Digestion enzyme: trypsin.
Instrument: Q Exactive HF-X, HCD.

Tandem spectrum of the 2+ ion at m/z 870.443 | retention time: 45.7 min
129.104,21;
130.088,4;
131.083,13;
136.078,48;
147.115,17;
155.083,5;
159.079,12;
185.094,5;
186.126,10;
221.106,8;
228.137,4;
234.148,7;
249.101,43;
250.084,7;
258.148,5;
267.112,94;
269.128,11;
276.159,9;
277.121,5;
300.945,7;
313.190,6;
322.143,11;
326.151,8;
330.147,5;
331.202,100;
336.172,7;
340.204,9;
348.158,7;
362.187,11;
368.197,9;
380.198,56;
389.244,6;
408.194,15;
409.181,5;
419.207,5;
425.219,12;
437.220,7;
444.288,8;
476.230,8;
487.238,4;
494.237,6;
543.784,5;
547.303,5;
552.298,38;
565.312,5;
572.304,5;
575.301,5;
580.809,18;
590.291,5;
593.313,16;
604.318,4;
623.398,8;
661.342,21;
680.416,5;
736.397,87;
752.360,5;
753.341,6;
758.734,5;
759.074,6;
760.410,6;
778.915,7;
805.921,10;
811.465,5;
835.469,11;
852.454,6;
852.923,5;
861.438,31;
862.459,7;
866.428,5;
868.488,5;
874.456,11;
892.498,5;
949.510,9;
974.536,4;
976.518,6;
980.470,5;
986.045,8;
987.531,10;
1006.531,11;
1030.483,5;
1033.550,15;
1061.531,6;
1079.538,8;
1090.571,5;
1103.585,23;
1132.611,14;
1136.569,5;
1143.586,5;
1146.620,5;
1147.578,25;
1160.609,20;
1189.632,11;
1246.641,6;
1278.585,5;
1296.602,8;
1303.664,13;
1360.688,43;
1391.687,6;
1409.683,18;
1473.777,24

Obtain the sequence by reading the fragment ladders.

Precursor (2+) at m/z 870.443: neutral mass 1738.871 Da.

y ions, from the C-terminus, starting at water plus a proton (19.018):
y1 147.115: +128.097 = K
y2 234.148: +87.033 = S
y3 331.202: +97.054 = P
y4 444.288: +113.086 = L/I
y5 604.318: +160.030 = C(+57.02)
y6 661.342: +57.024 = G
y7 760.410: +99.068 = V
y8 874.456: +114.046 = N
y9 987.531: +113.075 = L/I
y10 1147.578: +160.047 = C(+57.02)
y11 1246.641: +99.063 = V
y12 1303.664: +57.023 = G
y13 1360.688: +57.024 = G
y14 1473.777: +113.089 = L/I
MH+ minus the last y ion: 266.10 = a gap, perhaps E + H

We read the b series from the N-terminus, starting from a proton (1.007):
b2 267.112: +266.105 = a gap, perhaps E + H
b3 380.198: +113.086 = L/I
b4 437.220: +57.022 = G
b5 494.237: +57.017 = G
b6 593.313: +99.076 = V
b7 753.341: +160.028 = C(+57.02)
b8 866.428: +113.087 = L/I
b9 980.470: +114.042 = N
b10 1079.538: +99.068 = V
b11 1136.569: +57.031 = G
b12 1296.602: +160.033 = C(+57.02)
b13 1409.683: +113.081 = L/I
Subtract the last b ion from the whole peptide (MH+, less water): 312.19 = maybe R + R

Result: <266.105>LGGVC(cam)LNVGC(cam)LPSK, incomplete where a mass is shown. L stands for leucine or isoleucine, which have the same mass.

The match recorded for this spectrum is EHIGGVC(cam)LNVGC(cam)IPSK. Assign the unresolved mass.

266.105 = EH (calculated 266.102)
Total: 1738.849 Da calculated, 1738.871 Da from the precursor.

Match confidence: 99%
Ion assignments:
  129.104 y1-H2O
  130.088 y1-NH3
  147.115 y1
  185.094 PS internal
  228.137 LN internal
  234.148 y2
  249.101 b2-H2O
  267.112 b2
  313.190 y3-H2O
  331.202 y3
  362.187 b3-H2O
  380.198 b3
  419.207 b4-H2O
  437.220 b4
  444.288 y4
  476.230 b5-H2O
  487.238 VC(cam)LN internal
  494.237 b5
  565.312 a6
  575.301 b6-H2O
  593.313 b6
  604.318 y5
  661.342 y6
  753.341 b7
  760.410 y7
  805.921 y15++
  861.438 prec-H2O++
  866.428 b8
  874.456 y8
  980.470 b9
  987.531 y9
  1061.531 b10-H2O
  1079.538 b10
  1136.569 b11
  1147.578 y10
  1246.641 y11
  1278.585 b12-H2O
  1296.602 b12
  1303.664 y12
  1360.688 y13
  1391.687 b13-H2O
  1409.683 b13
  1473.777 y14